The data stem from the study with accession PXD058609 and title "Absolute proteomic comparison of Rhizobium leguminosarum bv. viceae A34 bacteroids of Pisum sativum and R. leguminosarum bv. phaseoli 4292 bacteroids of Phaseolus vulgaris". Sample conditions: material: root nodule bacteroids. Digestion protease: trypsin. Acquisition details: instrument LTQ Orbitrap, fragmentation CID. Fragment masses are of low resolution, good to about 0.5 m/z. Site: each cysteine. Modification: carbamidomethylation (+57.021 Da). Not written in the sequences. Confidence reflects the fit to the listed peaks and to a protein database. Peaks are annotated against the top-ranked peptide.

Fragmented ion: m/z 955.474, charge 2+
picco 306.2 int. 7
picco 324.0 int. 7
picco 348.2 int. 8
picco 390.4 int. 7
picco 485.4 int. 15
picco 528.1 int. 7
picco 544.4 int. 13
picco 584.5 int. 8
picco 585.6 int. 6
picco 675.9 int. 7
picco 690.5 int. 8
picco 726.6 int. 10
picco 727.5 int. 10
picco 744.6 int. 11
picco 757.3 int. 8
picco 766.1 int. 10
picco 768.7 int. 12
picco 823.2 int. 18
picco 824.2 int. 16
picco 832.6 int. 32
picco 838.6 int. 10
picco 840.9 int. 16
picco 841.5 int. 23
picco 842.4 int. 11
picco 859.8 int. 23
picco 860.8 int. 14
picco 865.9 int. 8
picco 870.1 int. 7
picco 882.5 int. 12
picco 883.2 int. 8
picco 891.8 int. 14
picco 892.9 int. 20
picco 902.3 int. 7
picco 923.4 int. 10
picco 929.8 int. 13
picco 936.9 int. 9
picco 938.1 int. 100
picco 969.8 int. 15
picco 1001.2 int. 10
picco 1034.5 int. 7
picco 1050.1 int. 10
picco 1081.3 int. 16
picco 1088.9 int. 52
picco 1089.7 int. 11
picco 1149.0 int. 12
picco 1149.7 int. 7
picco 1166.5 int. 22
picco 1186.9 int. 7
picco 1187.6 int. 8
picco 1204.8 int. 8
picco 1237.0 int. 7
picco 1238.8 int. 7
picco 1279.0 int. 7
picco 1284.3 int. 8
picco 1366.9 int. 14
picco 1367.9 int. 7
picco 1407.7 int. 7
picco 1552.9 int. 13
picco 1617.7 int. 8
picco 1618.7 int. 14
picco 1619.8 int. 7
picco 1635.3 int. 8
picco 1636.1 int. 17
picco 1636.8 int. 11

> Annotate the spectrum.
390.4 (y4), 744.6 (y7), 859.8 (y8), 1088.9 (y10), 1366.9 (y12), 1552.9 (y13), 544.4 (b4), 923.4 (b7), 1166.5 (b9), 1407.7 (b11), 1636.1 (b13), 726.6 (y7-H2O), 969.8 (y9-H2O), 1186.9 (y11-NH3), 690.5 (b5-NH3), 1034.5 (b8-NH3), 485.4 (y5-H2O or y9-H2O++), 860.8 (y8 iso1), 1089.7 (y10 iso1), 1367.9 (y12 iso1)

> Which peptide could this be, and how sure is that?
#1 NDQWYDTKDLKIDGAK 99%

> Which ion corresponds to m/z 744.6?
m/z 744.6 is y7: the last 7 residues (LKIDGAK), charge 1+.

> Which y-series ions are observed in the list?
y4, y7, y8, y10, y12 and y13.